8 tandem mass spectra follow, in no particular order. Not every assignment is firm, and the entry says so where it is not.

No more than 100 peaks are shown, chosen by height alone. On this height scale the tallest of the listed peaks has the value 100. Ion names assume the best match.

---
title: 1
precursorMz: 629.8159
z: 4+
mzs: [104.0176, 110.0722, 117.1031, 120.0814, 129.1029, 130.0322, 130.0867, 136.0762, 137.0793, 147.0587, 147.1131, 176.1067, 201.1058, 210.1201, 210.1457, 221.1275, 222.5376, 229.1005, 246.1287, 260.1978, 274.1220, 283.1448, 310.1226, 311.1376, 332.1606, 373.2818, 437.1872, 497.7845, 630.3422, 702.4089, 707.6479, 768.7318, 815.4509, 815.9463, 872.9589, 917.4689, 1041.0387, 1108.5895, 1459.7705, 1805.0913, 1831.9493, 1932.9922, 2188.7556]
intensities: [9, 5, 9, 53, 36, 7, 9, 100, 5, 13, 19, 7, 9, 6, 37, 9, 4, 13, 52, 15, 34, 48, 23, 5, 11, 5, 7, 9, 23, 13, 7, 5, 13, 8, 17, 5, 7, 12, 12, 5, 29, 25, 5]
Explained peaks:
  147.11 y1 +K
  260.20 y2 +L
  373.28 y3 +L
  702.41 y6 +DVD
  1108.59 y9 +DYK
  1459.77 y12 +THI
  815.45 y14²⁺ +GI
  872.96 y15²⁺ +N[+0.9840]
  1831.95 y16 +S
  1932.99 y17 +T
  274.12 b2 +VC[+71.0371]
  437.19 b3 +Y
  129.10 y1-H2O
  130.09 y1-NH3
  246.13 a2
  283.14 int(YF-CO)
  311.14 int(YF)
  110.07 H immonium
  120.08 F immonium
  136.08 Y immonium
  137.08 Y immonium M+1
  815.95 y14²⁺ M+1
Match: VC[+71.0371]YFTSN[+0.9840]GITHIDYKDVDLLK, good

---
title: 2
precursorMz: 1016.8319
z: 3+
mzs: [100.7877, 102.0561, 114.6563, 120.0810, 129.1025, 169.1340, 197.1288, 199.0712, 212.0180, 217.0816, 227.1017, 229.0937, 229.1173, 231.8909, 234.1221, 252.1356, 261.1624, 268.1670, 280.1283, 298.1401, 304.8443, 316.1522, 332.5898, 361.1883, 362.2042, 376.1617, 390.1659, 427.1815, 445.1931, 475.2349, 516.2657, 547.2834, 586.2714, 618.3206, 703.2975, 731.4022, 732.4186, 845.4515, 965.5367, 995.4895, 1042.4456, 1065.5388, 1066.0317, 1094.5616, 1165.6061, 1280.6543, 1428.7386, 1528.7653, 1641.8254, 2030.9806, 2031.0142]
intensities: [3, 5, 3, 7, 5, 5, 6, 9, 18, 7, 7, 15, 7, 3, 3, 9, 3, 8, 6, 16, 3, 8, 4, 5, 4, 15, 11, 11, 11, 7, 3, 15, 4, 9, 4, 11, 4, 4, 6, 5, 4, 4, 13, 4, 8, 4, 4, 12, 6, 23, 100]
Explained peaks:
  965.54 y8
  1165.61 y10 +AE
  1280.65 y11 +D
  1528.77 y13 +TF
  1641.83 y14 +L
  2031.01 y17 +PEY
  1065.54 y18²⁺ +V
  217.08 b2 +ES
  316.15 b3 +V
  445.19 b4 +E
  199.07 b2-H2O
  298.14 b3-H2O
  427.18 b4-H2O
  102.06 a1
  169.13 int(VP-CO)
  197.13 int(VP)
  227.10 int(PE)
  229.09 int(NN)
  229.12 int(VE)
  361.19 int(NFV)
  362.20 int(LTF)
  376.16 int(NNF)
  390.17 int(PEY)
  120.08 F immonium
Match: ESVEVNNFVPEYLTFDAEKLE[+14.0157]GTFTR, speculative

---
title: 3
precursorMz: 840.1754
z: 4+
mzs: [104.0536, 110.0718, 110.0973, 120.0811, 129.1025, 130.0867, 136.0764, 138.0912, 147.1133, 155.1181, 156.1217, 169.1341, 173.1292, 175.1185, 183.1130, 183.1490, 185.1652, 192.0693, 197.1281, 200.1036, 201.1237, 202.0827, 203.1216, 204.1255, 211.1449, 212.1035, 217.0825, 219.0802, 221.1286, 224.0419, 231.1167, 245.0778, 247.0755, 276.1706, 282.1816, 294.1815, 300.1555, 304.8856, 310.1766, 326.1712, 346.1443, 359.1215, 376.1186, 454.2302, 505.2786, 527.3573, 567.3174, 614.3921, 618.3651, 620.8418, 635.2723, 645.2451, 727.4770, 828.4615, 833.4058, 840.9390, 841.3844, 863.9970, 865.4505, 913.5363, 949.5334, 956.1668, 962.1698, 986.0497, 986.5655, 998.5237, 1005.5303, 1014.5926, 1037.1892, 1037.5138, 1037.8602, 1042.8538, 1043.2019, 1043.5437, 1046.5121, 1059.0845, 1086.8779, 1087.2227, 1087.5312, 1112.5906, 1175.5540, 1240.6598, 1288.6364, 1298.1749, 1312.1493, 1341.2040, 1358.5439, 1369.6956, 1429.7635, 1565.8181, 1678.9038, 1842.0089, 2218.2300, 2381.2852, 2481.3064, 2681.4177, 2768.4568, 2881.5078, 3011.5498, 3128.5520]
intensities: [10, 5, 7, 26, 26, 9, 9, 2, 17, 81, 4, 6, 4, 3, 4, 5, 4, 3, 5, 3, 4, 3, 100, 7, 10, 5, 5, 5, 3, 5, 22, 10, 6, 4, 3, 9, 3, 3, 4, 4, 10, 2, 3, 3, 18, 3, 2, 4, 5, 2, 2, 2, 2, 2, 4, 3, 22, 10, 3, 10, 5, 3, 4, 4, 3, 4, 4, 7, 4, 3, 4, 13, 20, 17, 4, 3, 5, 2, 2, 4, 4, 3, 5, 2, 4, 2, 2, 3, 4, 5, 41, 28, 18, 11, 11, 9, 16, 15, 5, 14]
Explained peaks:
  147.11 y1 +K
  294.18 y2 +F
  505.28 y4 +PN
  618.37 y5 +L
  1429.76 y13
  864.00 y16²⁺ +AII
  1842.01 y17 +N[+0.9840]
  1059.08 y19²⁺ +FK
  2218.23 y20 +T
  2381.29 y21 +Y
  2681.42 y24 +AQT
  1341.20 y24²⁺
  2768.46 y25 +S
  3011.55 y27 +EN
  1042.85 y28³⁺ +D
  231.12 b2 +VM
  346.14 b3 +D
  129.10 y1-H2O
  130.09 y1-NH3
  276.17 y2-H2O
  1240.66 y11-NH3
  620.84 y11-NH3²⁺
  203.12 a2
  183.15 int(PI-CO)
  200.10 int(AQ)
  202.08 int(NS)
  211.14 int(PI)
  212.10 int(PN)
  217.08 int(DE-CO)
  219.08 int(MD-CO)
  245.08 int(DE)
  247.08 int(MD)
  300.16 int(N[+0.9840]AI)
  359.12 int(DEN)
  376.12 int(MDE)
  454.23 int(ELPN)
  104.05 M immonium
  120.08 F immonium
  136.08 Y immonium
  204.13 a2 M+1
Match: VMDENSAQTYTFKN[+0.9840]AIIATGSRPIELPNFK via the M+1 peak, good

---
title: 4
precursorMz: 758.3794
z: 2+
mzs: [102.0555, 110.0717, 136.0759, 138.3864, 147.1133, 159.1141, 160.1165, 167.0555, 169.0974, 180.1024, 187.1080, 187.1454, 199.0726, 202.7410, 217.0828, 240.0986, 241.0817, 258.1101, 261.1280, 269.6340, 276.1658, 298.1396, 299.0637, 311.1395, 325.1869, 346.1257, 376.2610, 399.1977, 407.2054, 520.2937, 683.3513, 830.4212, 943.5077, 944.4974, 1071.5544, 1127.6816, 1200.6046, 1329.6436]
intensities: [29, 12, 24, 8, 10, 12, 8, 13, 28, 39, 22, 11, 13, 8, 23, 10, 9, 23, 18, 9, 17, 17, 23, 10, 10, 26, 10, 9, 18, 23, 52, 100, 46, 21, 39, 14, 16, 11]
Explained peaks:
  276.17 y2 +SR[+14.0157]
  407.21 y3 +M
  520.29 y4 +L
  683.35 y5 +Y
  830.42 y6 +F
  943.51 y7 +L
  1071.55 y8 +Q
  1200.60 y9 +E
  1329.64 y10 +E
  187.11 b2 +VS
  169.10 b2-H2O
  298.14 b3-H2O
  159.11 a2
  199.07 int(SE-H2O)
  217.08 int(SE)
  240.10 int(EQ-H2O)
  258.11 int(EQ)
  311.14 int(FY)
  346.13 int(SEE)
  102.06 E immonium
  136.08 Y immonium
Match: VSEEQLFYLMSR[+14.0157], good

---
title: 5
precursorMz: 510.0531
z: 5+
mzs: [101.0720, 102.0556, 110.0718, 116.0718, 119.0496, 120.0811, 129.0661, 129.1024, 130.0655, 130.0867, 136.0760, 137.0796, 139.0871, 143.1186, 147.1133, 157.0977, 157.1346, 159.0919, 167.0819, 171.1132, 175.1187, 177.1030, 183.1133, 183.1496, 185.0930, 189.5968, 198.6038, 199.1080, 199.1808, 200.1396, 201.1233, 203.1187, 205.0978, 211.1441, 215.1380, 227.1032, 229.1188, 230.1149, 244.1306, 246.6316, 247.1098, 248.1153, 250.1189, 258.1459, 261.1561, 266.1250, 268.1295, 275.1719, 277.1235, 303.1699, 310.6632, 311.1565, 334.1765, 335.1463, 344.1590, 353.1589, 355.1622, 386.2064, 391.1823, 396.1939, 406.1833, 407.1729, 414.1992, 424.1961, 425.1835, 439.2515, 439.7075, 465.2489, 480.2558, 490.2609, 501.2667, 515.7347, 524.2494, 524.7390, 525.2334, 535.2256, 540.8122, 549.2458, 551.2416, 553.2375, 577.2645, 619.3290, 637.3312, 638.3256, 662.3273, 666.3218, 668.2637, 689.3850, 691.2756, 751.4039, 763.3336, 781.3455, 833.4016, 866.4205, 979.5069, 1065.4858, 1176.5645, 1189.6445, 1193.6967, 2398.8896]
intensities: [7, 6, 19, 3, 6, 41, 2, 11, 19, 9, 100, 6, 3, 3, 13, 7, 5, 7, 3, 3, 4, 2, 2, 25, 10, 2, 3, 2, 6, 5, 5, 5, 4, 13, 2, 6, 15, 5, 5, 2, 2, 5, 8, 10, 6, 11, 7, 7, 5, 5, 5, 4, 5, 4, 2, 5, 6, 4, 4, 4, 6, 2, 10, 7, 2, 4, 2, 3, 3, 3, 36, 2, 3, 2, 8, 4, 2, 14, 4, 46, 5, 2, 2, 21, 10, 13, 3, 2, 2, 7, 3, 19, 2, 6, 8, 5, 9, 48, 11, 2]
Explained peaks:
  147.11 y1 +K
  275.17 y2 +Q
  525.23 y4 +PE[+23.9581]
  751.40 y6 +LL
  866.42 y7 +D
  979.51 y8 +I
  490.26 y8²⁺
  1189.64 y10 +PI
  129.07 b2 +GA
  266.13 b3 +H
  353.16 b4 +S
  424.20 b5 +A
  553.24 b6 +E
  277.12 b6²⁺
  666.32 b7 +I
  781.35 b8 +D
  391.18 b8²⁺
  439.71 b9²⁺ +P
  129.10 y1-H2O
  130.09 y1-NH3
  258.15 y2-NH3
  248.12 b3-H2O
  335.15 b4-H2O
  406.18 b5-H2O
  535.23 b6-H2O
  763.33 b8-H2O
  524.74 b11-H2O²⁺
  101.07 a2
  638.33 a7
  157.10 int(PS-CO)
  167.08 int(PS-H2O)
  183.15 int(PI-CO)
  185.09 int(PS)
  201.12 int(ID-CO)
  211.14 int(PI)
  229.12 int(ID)
  230.11 int(TQ)
  414.20 int(PSTQ)
  577.26 int(PSTQY)
  102.06 E immonium
  110.07 H immonium
  136.08 Y immonium
  137.08 Y immonium M+1
Match: GAHSAEIDPSTQYPIIDLLPEQK with an aluminium ion in place of three protons (+23.958 Da); the site is not settled, good

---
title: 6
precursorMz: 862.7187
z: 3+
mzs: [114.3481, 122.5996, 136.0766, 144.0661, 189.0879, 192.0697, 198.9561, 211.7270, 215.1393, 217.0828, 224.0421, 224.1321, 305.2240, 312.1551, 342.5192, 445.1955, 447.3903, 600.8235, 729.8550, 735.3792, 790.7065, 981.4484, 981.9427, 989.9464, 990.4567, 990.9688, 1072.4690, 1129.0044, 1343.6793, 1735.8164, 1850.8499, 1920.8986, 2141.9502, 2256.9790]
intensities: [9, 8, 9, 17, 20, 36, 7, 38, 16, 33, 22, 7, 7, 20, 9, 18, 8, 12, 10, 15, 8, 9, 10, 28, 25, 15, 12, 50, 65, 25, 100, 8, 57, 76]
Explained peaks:
  1343.68 y12
  729.86 y13²⁺ +D
  1735.82 y15 +NY
  1850.85 y16 +D
  989.95 y17²⁺ +Q
  2141.95 y18 +Y
  2256.98 y19 +D
  1129.00 y19²⁺
  217.08 b2 +DT
  445.20 b4 +ID
  981.45 y17-NH3²⁺
  312.16 b3-H2O
  189.09 a2
  215.14 int(TI)
  136.08 Y immonium
  981.94 y17-NH3²⁺ M+1
  990.46 y17²⁺ M+1
Match: DTIDYQDNYDGSEREPVVMPSR, tentative; or DTIDYQDNYDGAEREPVVM[+15.9949]PSR, speculative

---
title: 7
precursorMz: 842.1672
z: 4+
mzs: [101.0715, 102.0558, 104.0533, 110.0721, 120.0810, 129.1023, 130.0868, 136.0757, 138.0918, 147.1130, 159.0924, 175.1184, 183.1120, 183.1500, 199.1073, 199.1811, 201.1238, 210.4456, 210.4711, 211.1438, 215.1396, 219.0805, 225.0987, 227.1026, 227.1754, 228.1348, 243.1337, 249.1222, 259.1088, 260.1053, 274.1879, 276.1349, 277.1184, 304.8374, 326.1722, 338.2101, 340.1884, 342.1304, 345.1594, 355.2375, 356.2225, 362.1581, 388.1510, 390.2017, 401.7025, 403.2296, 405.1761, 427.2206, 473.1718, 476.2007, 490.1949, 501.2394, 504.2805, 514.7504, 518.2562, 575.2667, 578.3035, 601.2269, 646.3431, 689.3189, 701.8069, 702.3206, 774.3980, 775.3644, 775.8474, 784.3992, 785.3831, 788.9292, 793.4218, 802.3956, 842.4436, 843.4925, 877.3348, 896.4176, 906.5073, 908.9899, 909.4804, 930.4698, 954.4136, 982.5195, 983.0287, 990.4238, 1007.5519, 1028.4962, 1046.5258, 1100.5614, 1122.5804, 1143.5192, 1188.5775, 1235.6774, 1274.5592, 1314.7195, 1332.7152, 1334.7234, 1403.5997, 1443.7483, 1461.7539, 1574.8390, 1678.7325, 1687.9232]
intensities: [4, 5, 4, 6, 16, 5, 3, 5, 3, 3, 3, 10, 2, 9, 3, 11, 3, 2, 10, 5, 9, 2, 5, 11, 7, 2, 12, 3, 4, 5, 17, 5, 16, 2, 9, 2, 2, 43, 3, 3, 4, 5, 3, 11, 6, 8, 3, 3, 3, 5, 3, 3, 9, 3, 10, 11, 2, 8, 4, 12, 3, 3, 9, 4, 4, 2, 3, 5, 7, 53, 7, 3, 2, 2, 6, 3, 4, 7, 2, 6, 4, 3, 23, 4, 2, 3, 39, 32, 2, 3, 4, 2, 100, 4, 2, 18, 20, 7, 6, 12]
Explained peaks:
  175.12 y1 +R
  274.19 y2 +V
  403.23 y3 +E
  518.26 y4 +D
  793.42 y6 +FK
  906.51 y7 +L
  1007.55 y8 +T
  504.28 y8²⁺
  1122.58 y9 +N[+0.9840]
  1235.68 y10 +L
  1332.72 y11 +P
  1461.75 y12 +E
  1574.84 y13 +I
  1687.92 y14 +L
  908.99 y15²⁺ +E
  982.52 y16²⁺ +F
  225.10 b2 +SH
  362.16 b3 +H
  476.20 b4 +N
  575.27 b5 +V
  689.32 b7 +GG
  345.16 b7²⁺
  802.40 b8 +L
  401.70 b8²⁺
  1028.50 b10 +PE
  514.75 b10²⁺
  1143.52 b11 +D
  1274.56 b12 +M
  701.81 b13²⁺ +Q
  1678.73 b15 +FE
  896.42 b16²⁺ +L
  1314.72 y11-H2O
  1443.75 y12-H2O
  774.40 a8
  183.15 int(LP-CO)
  199.11 int(PE-CO)
  199.18 int(LI-CO)
  211.14 int(LP)
  215.14 int(TL)
  227.10 int(PE)
  227.18 int(LI)
  228.13 int(GGL)
  243.13 int(EL)
  249.12 int(FE-CO)
  259.11 int(FE-H2O)
  260.11 int(MQ)
  276.13 int(QF)
  277.12 int(FE)
  326.17 int(PLN[+0.9840])
  340.19 int(LPE)
  342.13 int(PED)
  390.20 int(FEL)
  405.18 int(QFE)
  427.22 int(PLN[+0.9840]T)
  473.17 int(PEDM)
  601.23 int(PEDMQ)
  101.07 Q immonium
  102.06 E immonium
  104.05 M immonium
  110.07 H immonium
  120.08 F immonium
  983.03 y16²⁺ M+1
Match: SHHNVGGLPEDMQFELIEPLN[+0.9840]TLFKDEVR, firm

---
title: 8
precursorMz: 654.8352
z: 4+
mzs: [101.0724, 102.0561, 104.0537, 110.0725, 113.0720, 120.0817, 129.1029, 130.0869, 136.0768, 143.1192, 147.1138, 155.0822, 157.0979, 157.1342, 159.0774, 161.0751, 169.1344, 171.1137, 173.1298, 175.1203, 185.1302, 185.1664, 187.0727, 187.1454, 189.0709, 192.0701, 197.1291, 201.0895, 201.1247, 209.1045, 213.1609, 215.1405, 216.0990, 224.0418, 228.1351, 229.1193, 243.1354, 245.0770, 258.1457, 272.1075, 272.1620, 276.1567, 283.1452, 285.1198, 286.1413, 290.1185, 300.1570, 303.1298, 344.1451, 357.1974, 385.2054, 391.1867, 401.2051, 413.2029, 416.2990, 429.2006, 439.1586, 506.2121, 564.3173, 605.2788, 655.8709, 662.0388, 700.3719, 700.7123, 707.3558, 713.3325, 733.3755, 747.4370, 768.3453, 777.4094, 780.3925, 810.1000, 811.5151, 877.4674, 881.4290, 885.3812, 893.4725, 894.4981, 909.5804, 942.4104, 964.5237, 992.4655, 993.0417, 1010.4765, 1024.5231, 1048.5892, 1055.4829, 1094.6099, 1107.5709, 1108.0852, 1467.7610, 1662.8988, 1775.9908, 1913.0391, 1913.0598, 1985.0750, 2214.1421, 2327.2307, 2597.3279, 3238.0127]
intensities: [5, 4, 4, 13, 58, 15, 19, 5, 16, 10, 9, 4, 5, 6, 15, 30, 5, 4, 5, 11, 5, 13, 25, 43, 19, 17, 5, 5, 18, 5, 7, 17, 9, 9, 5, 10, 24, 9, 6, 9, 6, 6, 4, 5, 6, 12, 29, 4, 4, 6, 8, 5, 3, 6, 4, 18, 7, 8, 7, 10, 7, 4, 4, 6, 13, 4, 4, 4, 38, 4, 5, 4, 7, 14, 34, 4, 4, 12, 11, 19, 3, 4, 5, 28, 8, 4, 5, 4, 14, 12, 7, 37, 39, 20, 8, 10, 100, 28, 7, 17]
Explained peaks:
  175.12 y1 +R
  564.32 y4 +EFI
  1048.59 y8
  1662.90 y13
  1775.99 y14 +I
  1913.04 y15 +H
  662.04 y16³⁺ +A
  700.37 y17³⁺ +D
  2214.14 y18 +N[+0.9840]
  1107.57 y18²⁺
  2327.23 y19 +L
  810.10 y20³⁺ +T
  189.07 b2 +GM
  290.12 b3 +T
  272.11 b3-H2O
  161.08 a2
  344.15 int(LN[+0.9840]D)
  439.16 int(N[+0.9840]DAH)
  101.07 Q immonium
  102.06 E immonium
  104.05 M immonium
  110.07 H immonium
  120.08 F immonium
  700.71 y17³⁺ M+1
Match: GMTLN[+0.9840]DAHIFVRPDQIKDEFIR, fair

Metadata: The sample was taken from Bacillus subtilis subsp. subtilis str. 168. The proteins underwent trypsin digestion. The instrument used was Q Exactive.